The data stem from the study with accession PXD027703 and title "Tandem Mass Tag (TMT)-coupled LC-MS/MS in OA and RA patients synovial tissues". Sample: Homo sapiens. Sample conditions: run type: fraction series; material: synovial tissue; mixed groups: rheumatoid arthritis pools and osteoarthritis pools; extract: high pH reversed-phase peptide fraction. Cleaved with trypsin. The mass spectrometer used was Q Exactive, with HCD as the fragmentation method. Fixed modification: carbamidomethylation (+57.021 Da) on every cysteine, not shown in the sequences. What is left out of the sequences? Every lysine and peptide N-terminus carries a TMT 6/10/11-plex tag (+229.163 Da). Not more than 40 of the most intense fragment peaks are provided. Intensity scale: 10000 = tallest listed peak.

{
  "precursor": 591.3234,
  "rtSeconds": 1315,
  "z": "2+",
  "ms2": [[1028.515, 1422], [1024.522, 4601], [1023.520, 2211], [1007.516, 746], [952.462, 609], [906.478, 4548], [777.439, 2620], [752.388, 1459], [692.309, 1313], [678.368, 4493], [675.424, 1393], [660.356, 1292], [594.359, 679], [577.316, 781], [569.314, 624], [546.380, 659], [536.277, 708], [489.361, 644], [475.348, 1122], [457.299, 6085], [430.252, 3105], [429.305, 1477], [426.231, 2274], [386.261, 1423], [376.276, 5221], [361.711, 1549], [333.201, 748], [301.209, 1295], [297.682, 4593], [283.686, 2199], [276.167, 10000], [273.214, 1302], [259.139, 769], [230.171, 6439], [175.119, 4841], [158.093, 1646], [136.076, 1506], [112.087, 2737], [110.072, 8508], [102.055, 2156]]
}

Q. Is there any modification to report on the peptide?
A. Modifications to report: none.

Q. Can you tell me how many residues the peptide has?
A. It contains 8 residues.

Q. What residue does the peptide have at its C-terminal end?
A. Arginine, R.

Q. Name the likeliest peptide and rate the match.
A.
1. AEFTVETR: confident, 99%

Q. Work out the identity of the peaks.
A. {"175.119": "y1", "276.167": "y2", "752.388": "y6", "301.209": "b1", "430.252": "b2", "577.316": "b3", "678.368": "b4", "777.439": "b5", "906.478": "b6", "1007.516": "b7", "158.093": "y1-NH3", "259.139": "y2-NH3", "660.356": "b4-H2O", "273.214": "a1", "102.055": "immonium E", "112.087": "immonium R-NH3", "230.171": "intact tag"}

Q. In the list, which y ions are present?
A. y1, y2 and y6.

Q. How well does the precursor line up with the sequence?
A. The calculated m/z comes out at 591.3218, for an error of +2.7 ppm.

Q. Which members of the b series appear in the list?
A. b1, b2, b3, b4, b5, b6 and b7.

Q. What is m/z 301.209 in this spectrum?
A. m/z 301.209 = b1; the first residue (A), charge 1+.